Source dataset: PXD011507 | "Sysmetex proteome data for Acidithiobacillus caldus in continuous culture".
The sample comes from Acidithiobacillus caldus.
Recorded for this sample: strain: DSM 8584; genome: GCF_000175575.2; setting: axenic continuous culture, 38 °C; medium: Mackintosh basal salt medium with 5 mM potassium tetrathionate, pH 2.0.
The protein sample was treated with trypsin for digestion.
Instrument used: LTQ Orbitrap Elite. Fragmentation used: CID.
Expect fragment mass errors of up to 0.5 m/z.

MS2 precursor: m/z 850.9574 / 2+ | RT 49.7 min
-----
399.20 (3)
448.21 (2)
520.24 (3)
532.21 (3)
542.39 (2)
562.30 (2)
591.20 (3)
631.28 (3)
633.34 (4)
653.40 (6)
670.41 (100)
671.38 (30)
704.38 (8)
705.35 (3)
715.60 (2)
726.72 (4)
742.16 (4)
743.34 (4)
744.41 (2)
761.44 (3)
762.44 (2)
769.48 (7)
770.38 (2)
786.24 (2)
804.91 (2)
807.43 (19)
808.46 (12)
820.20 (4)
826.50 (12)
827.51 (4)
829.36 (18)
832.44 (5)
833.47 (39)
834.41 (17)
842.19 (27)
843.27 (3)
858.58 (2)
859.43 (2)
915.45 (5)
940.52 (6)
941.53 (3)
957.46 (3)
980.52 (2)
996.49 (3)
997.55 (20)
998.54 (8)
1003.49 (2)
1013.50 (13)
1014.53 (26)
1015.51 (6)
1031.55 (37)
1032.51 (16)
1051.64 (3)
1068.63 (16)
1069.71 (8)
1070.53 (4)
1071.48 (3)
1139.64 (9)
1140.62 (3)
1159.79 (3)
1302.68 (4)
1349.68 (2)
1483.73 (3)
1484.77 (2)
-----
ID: LGLDYAAGNGVPQNLAK
Confidence: 99%
Molecular formula: C75H121N21O24; Precursor error: +6.4 ppm; Intensity explained: 71%; Cleavages seen: 9 of 16; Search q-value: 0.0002; Protein: Sel1 repeat family protein (BAE27_10390, A0A1E7YL82); Position in protein: 58-74; Neutral mass: 1699.900 Da; Stretches of unproven order: L1-D4, P12-L15, A16-K17
Fragment ions:
-----
399.20 (3) b4
448.21 (2) ?
520.24 (3) ?
532.21 (3) ?
542.39 (2) ?
562.30 (2) b5
591.20 (3) ?
631.28 (3) ?
633.34 (4) b6
653.40 (6) y6-17
670.41 (100) y6
671.38 (30) y6 iso1
704.38 (8) b7
705.35 (3) b7 iso1
715.60 (2) ?
726.72 (4) ?
742.16 (4) ?
743.34 (4) b8-18
744.41 (2) b8-18 iso1
761.44 (3) b8
762.44 (2) ?
769.48 (7) y7
770.38 (2) y7 iso1
786.24 (2) ?
804.91 (2) ?
807.43 (19) ?
808.46 (12) ?
820.20 (4) ?
826.50 (12) y8
827.51 (4) y8 iso1
829.36 (18) ?
832.44 (5) ?
833.47 (39) ?
834.41 (17) ?
842.19 (27) precursor-18^2+
843.27 (3) ?
858.58 (2) ?
859.43 (2) ?
915.45 (5) b10-17
940.52 (6) y9
941.53 (3) y9 iso1
957.46 (3) ?
980.52 (2) y10-17
996.49 (3) ?
997.55 (20) y10
998.54 (8) y10 iso1
1003.49 (2) a11
1013.50 (13) b11-18
1014.53 (26) b11-17
1015.51 (6) b11-17 iso1
1031.55 (37) b11
1032.51 (16) b11 iso1
1051.64 (3) y11-17
1068.63 (16) y11
1069.71 (8) y11 iso1
1070.53 (4) ?
1071.48 (3) ?
1139.64 (9) y12
1140.62 (3) y12 iso1
1159.79 (3) ?
1302.68 (4) y13
1349.68 (2) ?
1483.73 (3) b15
1484.77 (2) b15 iso1
-----